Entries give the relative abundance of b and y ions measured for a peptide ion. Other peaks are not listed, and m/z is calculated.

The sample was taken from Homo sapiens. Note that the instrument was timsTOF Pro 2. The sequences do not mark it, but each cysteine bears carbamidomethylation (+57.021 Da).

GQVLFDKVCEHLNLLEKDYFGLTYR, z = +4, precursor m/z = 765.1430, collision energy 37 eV
285.156 -> 12 [b3]; 398.240 -> 51 [b4];
439.230 -> 29 [y3]; 545.308 -> 22 [b5];
552.314 -> 12 [y4]; 581.798 -> 23 [y9²⁺];
609.336 -> 30 [y5]; 646.320 -> 25 [y10²⁺];
657.319 -> 55 [b11²⁺]; 702.862 -> 42 [y11²⁺];
756.404 -> 43 [y6]; 770.882 -> 59 [b13²⁺];
816.425 -> 12 [y13²⁺]; 919.467 -> 44 [y7];
941.497 -> 11 [y15²⁺]; 948.488 -> 100 [b16²⁺];
1006.018 -> 39 [y16²⁺]; 1012.535 -> 11 [b17²⁺];
1034.494 -> 23 [y8]; 1086.033 -> 10 [y17²⁺];
1135.567 -> 60 [y18²⁺]; 1162.589 -> 46 [y9];
1291.632 -> 32 [y10]; 1330.662 -> 25 [y21²⁺];
1404.716 -> 10 [y11]

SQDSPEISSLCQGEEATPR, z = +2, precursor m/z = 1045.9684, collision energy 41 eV
272.172 -> 13 [y2]; 331.125 -> 44 [b3];
373.219 -> 27 [y3]; 418.157 -> 75 [b4];
444.257 -> 27 [y4]; 573.299 -> 87 [y5];
644.252 -> 91 [b6]; 757.336 -> 29 [b7];
759.363 -> 28 [y7]; 887.422 -> 100 [y8];
1044.484 -> 29 [b10]; 1047.452 -> 67 [y9];
1334.600 -> 59 [y12]; 1518.638 -> 28 [b14];
1673.780 -> 15 [y15]

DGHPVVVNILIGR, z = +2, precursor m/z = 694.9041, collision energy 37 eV
310.115 -> 35 [b3]; 345.224 -> 9 [y3];
407.167 -> 11 [b4]; 458.309 -> 3 [y4];
506.236 -> 13 [b5]; 571.393 -> 17 [y5];
605.304 -> 16 [b6]; 685.436 -> 22 [y6];
704.373 -> 11 [b7]; 784.504 -> 27 [y7];
818.416 -> 9 [b8]; 883.572 -> 41 [y8];
931.500 -> 5 [b9]; 982.641 -> 7 [y9];
1044.584 -> 5 [b10]; 1079.693 -> 100 [y10];
1216.752 -> 16 [y11]

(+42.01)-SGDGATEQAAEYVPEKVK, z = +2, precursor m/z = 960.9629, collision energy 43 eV
246.181 -> 30 [y2]; 302.098 -> 59 [b3];
359.120 -> 63 [b4]; 374.276 -> 37 [y3];
430.157 -> 99 [b5]; 531.205 -> 59 [b6];
600.372 -> 100 [y5]; 660.247 -> 56 [b7];
699.440 -> 92 [y6]; 788.306 -> 33 [b8];
859.343 -> 25 [b9]; 862.503 -> 13 [y7];
930.380 -> 72 [b10]; 991.546 -> 13 [y8];
1059.422 -> 78 [b11]; 1062.583 -> 53 [y9];
1133.620 -> 44 [y10]; 1222.486 -> 34 [b12];
1261.679 -> 61 [y11]; 1321.554 -> 67 [b13];
1390.721 -> 27 [y12]; 1491.769 -> 16 [y13]

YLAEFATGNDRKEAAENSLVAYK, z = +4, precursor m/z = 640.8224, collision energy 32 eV
310.176 -> 40 [y2]; 477.234 -> 81 [b4];
480.282 -> 81 [y4]; 783.881 -> 100 [b14²⁺];
794.441 -> 17 [y7]; 882.947 -> 40 [y16²⁺];
923.483 -> 51 [y8]; 933.471 -> 43 [y17²⁺];
968.990 -> 46 [y18²⁺]; 1042.524 -> 73 [y19²⁺];
1065.557 -> 17 [y10]; 1107.045 -> 43 [y20²⁺]

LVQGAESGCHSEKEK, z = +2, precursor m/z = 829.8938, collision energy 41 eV
213.160 -> 100 [b2]; 341.218 -> 32 [b3];
398.240 -> 57 [b4]; 404.250 -> 85 [y3];
469.277 -> 53 [b5]; 533.293 -> 69 [y4];
620.325 -> 38 [y5]; 757.384 -> 14 [y6];
974.436 -> 15 [y8]; 1039.463 -> 38 [b10];
1061.468 -> 17 [y9]; 1190.511 -> 46 [y10];
1261.548 -> 14 [y11]; 1318.569 -> 51 [y12];
1446.628 -> 67 [y13]

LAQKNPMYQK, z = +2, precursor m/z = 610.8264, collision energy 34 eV
438.235 -> 70 [y3]; 555.325 -> 100 [b5];
666.328 -> 80 [y5]; 780.371 -> 58 [y6];
783.418 -> 13 [b7]; 908.466 -> 58 [y7];
1107.562 -> 28 [y9]

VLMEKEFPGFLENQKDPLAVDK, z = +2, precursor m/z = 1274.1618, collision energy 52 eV
473.243 -> 93 [b4]; 601.338 -> 39 [b5];
642.382 -> 40 [y6]; 730.380 -> 40 [b6];
757.409 -> 44 [y7]; 877.449 -> 100 [b7];
1127.605 -> 39 [y10]; 1573.822 -> 67 [y14]

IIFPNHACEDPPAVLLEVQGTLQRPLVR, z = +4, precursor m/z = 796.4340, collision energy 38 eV
374.244 -> 55 [b3]; 477.237 -> 40 [b8²⁺];
520.322 -> 11 [y9²⁺]; 584.352 -> 34 [y10²⁺];
633.886 -> 22 [y11²⁺]; 647.798 -> 48 [b11²⁺];
696.324 -> 26 [b12²⁺]; 698.407 -> 75 [y12²⁺];
722.398 -> 10 [b6]; 731.843 -> 33 [b13²⁺];
754.949 -> 28 [y13²⁺]; 768.484 -> 20 [y6];
781.377 -> 64 [b14²⁺]; 793.436 -> 25 [b7];
811.491 -> 100 [y14²⁺]; 861.025 -> 10 [y15²⁺];
881.568 -> 10 [y7]; 896.544 -> 33 [y16²⁺];
945.070 -> 35 [y17²⁺]; 993.597 -> 25 [y18²⁺];
1051.110 -> 19 [y19²⁺]; 1082.509 -> 35 [b9];
1115.631 -> 29 [y20²⁺]; 1195.647 -> 10 [y21²⁺];
1197.536 -> 47 [b10]; 1231.165 -> 39 [y22²⁺];
1266.764 -> 9 [y11]; 1462.678 -> 22 [b13];
1561.747 -> 33 [b14]

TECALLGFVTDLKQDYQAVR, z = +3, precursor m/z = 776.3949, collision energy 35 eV
231.098 -> 39 [b2]; 345.224 -> 16 [y3];
391.128 -> 71 [b3]; 462.165 -> 100 [b4];
473.283 -> 48 [y4]; 504.267 -> 11 [y8²⁺];
560.809 -> 35 [y9²⁺]; 575.249 -> 40 [b5];
618.323 -> 31 [y10²⁺]; 636.346 -> 34 [y5];
668.846 -> 48 [y11²⁺]; 688.333 -> 43 [b6];
718.381 -> 53 [y12²⁺]; 745.355 -> 9 [b7];
751.373 -> 9 [y6]; 791.915 -> 21 [y13²⁺];
820.426 -> 94 [y14²⁺]; 876.968 -> 75 [y15²⁺];
879.432 -> 19 [y7]; 933.510 -> 10 [y16²⁺];
969.028 -> 10 [y17²⁺]; 1007.527 -> 11 [y8];
1049.043 -> 69 [y18²⁺]; 1092.539 -> 41 [b10];
1113.565 -> 19 [y19²⁺]; 1120.611 -> 8 [y9];
1235.638 -> 19 [y10]; 1336.686 -> 17 [y11];
1435.754 -> 40 [y12]; 1639.844 -> 35 [y14]

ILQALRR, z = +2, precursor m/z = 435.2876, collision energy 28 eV
227.175 -> 100 [b2]; 355.234 -> 59 [b3];
426.271 -> 61 [b4]; 515.341 -> 81 [y4];
539.355 -> 36 [b5]; 643.400 -> 29 [y5];
756.484 -> 43 [y6]

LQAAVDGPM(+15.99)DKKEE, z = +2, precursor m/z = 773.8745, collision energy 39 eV
313.187 -> 38 [b3]; 384.224 -> 14 [b4];
405.198 -> 100 [y3]; 483.293 -> 35 [b5];
533.293 -> 35 [y4]; 598.320 -> 30 [b6];
648.320 -> 48 [y5]; 949.430 -> 14 [y8];
1064.456 -> 35 [y9]; 1163.525 -> 14 [y10];
1234.562 -> 55 [y11]; 1305.599 -> 35 [y12]